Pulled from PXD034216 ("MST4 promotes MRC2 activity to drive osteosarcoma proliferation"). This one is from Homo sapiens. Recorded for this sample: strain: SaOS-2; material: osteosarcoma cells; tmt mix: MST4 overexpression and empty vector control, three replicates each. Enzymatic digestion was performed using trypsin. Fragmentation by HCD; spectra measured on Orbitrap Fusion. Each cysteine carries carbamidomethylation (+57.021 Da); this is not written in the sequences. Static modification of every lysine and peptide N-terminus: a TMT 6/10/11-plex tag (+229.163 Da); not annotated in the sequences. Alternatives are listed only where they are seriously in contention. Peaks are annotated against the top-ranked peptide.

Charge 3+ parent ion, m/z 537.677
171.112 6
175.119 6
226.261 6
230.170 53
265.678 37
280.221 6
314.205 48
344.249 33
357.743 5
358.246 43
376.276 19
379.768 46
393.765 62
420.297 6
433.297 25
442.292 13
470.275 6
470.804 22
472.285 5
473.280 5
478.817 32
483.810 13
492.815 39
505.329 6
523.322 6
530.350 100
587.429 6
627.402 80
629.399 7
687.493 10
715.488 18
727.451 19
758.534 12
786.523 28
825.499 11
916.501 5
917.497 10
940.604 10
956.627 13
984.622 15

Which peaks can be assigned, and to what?
230.170 (whole tag) | 265.678 (y3++) | 314.205 (y4++) | 358.246 (b3++) | 376.276 (y1) | 393.765 (b4++) | 433.297 (y2) | 442.292 (b5++) | 483.810 (b6-H2O++) | 492.815 (b6++) | 530.350 (y3) | 587.429 (b1) | 627.402 (y4) | 687.493 (a3) | 715.488 (b3) | 786.523 (b4) | 825.499 (y6) | 956.627 (a6) | 984.622 (b6)

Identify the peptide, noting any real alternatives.
KGAAPTPPGK
Certainty: 99%

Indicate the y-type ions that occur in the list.
y1, y2, y3, y4 and y6.

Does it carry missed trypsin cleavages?
n = 1; after K1.